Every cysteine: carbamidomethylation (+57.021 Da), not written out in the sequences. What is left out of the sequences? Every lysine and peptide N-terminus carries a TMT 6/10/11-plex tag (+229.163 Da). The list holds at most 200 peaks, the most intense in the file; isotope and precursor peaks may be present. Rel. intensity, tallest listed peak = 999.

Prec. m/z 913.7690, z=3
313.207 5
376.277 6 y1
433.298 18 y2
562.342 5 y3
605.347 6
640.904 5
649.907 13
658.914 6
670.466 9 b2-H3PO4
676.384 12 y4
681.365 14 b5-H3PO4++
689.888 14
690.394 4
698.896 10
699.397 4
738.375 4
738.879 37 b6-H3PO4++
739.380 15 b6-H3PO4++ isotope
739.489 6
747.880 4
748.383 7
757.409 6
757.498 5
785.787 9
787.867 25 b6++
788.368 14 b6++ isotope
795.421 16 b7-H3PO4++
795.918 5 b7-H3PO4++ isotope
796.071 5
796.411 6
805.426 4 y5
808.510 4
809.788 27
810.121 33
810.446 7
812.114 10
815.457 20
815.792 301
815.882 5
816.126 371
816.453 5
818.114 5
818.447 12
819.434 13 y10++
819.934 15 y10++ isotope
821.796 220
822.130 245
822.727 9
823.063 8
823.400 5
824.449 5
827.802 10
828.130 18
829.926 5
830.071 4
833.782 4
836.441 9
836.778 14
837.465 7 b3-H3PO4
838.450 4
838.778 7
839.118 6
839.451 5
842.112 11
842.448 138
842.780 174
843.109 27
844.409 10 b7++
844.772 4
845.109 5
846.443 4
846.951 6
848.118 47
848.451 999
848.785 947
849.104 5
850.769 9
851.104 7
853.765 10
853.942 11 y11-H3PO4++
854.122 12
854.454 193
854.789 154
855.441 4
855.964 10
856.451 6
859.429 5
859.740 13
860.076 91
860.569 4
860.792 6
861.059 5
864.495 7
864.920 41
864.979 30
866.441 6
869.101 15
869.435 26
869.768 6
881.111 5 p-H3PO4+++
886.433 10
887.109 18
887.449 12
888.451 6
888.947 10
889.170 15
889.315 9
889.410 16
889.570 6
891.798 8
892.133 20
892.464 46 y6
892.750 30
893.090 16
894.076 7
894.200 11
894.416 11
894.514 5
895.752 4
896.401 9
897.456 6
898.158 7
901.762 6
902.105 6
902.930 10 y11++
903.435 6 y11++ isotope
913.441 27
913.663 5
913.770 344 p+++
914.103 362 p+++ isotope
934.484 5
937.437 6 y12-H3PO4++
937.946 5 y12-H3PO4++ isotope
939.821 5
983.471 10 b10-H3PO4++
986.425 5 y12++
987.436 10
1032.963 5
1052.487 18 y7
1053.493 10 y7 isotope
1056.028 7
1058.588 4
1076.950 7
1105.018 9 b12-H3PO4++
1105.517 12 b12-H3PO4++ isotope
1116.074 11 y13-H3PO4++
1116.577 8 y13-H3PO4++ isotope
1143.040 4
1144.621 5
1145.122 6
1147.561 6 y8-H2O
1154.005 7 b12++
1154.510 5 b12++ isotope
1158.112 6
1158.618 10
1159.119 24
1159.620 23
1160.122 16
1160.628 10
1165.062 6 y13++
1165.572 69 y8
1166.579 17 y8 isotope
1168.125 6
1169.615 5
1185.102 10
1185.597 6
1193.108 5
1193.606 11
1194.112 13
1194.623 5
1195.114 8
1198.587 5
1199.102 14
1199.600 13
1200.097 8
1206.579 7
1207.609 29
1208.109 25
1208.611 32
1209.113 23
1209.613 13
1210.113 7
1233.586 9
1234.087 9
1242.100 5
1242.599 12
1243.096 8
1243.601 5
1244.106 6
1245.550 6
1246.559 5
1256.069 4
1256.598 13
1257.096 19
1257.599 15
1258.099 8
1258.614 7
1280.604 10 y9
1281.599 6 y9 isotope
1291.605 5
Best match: T[Phospho]KS[Phospho]S[Phospho]KDICSENEGK
Confidence in the match: strong, 90%
Modifications: phosphorylation on T1, phosphorylation on S3 and phosphorylation on S4 | Elemental formula: C94[13C]16H190N23[15N]4O44P3S | Calculated monoisotopic mass: 2738.2812 Da | Source protein: Hexose transporter 1 (HT1, Q7KWJ5) | Location: 2-15 | Taxon: Plasmodium falciparum | Neutral mass: 2738.285 Da | Order not shown by the fragments: none

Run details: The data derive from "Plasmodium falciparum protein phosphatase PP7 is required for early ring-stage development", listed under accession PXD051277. The sample comes from Plasmodium falciparum 3D7. The sample: strain: 3D7 DiCre PP7-HA:loxP; material: schizonts (saponin-lysed parasite pellet); medium: RPMI 1640 with Albumax II in human erythrocytes; extract: SMOAC phosphopeptide enrichment, basic reversed-phase fractionation; tmt channels: vehicle (DMSO) vs rapamycin-induced PP7 disruption, 5 each; fraction: fraction 4. Protease for the digest: trypsin. Setup: Orbitrap Eclipse, CID.